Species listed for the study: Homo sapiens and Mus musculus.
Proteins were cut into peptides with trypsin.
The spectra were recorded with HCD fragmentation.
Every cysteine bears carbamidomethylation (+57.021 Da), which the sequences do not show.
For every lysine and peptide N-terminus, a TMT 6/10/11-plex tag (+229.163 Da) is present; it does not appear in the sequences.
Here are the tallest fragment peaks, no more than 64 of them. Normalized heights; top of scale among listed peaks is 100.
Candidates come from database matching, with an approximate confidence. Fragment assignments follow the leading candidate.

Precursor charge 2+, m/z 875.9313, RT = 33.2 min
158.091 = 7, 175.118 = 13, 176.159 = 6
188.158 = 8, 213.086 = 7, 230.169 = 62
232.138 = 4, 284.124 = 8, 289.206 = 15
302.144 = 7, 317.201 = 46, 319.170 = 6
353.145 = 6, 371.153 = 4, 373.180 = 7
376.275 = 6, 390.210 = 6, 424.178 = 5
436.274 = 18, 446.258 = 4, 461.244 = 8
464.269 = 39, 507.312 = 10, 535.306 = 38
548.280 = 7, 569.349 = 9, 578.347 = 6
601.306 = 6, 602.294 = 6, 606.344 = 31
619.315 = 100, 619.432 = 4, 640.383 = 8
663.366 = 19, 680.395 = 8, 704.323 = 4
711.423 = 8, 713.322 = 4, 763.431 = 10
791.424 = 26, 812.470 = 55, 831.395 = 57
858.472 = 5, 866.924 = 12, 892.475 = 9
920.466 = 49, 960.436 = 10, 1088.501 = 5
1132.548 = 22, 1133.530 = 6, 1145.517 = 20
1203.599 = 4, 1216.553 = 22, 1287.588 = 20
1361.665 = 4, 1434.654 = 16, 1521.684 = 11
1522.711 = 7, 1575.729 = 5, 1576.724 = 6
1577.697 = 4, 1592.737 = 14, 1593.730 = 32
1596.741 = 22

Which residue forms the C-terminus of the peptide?
R (arginine).

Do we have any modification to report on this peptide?
Nope.

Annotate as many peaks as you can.
y1 175.118 | y2 232.138 | y3 319.170 | y4 390.210 | y5 461.244 | y6 548.280 | y7 619.315 | y9 831.395 | y10 960.436 | y11 1088.501 | y12 1145.517 | y13 1216.553 | y14 1287.588 | y15 1434.654 | b1 317.201 | b2 464.269 | b3 535.306 | b4 606.344 | b5 663.366 | b6 791.424 | b7 920.466 | b9 1132.548 | b10 1203.599 | b12 1361.665 | b15 1576.724 | y1-17 158.091 | y3-17 302.144 | y4-17 373.180 | y7-18 601.306 | y7-17 602.294 | b2-18 446.258 | a1 289.206 | a2 436.274 | a3 507.312 | a4 578.347 | a6 763.431 | a7 892.475 | parent-18^2+ 866.924 | int. PD 213.086 | int. PDA 284.124 | int. PDAS 371.153 | intact tag 230.169

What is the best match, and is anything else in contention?
SFAAGQEPDASAASGR
Certainty: almost certain
Alternatives: none